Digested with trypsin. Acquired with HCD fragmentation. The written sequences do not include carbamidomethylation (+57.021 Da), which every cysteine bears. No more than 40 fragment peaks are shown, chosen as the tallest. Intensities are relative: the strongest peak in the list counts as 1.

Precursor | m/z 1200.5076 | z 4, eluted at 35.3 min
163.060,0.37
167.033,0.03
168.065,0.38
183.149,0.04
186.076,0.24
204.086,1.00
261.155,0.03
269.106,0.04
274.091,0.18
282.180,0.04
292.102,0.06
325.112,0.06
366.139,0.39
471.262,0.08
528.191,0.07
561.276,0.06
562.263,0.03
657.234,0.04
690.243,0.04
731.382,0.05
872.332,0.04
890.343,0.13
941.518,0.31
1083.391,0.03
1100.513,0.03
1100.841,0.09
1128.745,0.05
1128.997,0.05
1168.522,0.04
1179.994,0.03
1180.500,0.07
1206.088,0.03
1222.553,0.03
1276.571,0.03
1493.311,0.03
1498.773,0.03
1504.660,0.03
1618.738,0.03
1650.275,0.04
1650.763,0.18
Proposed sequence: none found
Measured neutral mass: 4798.001 Da